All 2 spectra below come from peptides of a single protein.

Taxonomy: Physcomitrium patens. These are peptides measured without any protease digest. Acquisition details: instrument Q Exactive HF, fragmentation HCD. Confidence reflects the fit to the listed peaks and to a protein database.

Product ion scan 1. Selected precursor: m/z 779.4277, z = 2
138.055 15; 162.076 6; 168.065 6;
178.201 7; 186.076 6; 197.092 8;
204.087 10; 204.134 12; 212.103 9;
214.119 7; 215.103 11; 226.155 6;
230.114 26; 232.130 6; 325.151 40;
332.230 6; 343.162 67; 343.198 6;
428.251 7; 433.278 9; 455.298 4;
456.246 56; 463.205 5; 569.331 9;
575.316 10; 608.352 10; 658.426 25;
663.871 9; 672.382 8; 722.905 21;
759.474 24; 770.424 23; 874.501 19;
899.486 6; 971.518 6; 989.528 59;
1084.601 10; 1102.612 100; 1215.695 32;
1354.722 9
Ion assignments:
197.092	b2-18
204.134	y2
212.103	internal TQ-18
215.103	b2
226.155	internal PK
230.114	internal TQ
325.151	b3-18
332.230	y3
343.162	b3
343.198	internal TQI
428.251	a4
433.278	y4
455.298	internal PKTK
456.246	b4
569.331	b5
608.352	y11^2
658.426	y6
663.871	y12-17^2
672.382	y12^2
722.905	y13^2
759.474	y7
770.424	precursor-18^2
874.501	y8
971.518	y9-18
989.528	y9
1084.601	y10-18
1102.612	y10
1215.695	y11
1354.722	b12
Top hit: [Acetyl]-ATQIIDDTPKTKGK (0.99)

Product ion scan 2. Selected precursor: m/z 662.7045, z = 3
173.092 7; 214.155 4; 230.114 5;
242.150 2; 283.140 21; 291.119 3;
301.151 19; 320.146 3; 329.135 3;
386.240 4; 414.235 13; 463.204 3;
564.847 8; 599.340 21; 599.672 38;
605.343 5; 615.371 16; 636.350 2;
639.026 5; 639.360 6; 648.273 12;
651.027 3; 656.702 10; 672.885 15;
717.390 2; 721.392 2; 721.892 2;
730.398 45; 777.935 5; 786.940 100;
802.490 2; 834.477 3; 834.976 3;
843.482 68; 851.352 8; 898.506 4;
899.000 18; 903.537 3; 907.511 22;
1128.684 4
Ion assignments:
173.092	b2
214.155	internal QI-28
230.114	internal TQ
242.150	internal QI
283.140	b3-18
301.151	b3
386.240	a4
414.235	b4
564.847	y11^2
605.343	y17^3
615.371	y12^2
639.026	y18^3
639.360	y18^3 iso1
656.702	precursor-18^3
672.885	y13^2
721.392	y14-18^2
721.892	y14-17^2
730.398	y14^2
777.935	y15-18^2
786.940	y15^2
802.490	y8
834.477	y16-18^2
834.976	y16-17^2
843.482	y16^2
898.506	y17-18^2
899.000	y17-17^2
903.537	y9
907.511	y17^2
1128.684	y11
Top hit: ATQIIDDTPKTKGKRSGLG (0.99)

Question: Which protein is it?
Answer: Photosystem II reaction center protein H (psbH, Q6YXN1).

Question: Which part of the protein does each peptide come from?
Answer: ATQIIDDTPKTKGK (2-15), ATQIIDDTPKTKGKRSGLG (2-20).

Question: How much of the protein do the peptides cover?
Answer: The covered part amounts to 19 of 74 residues (26%).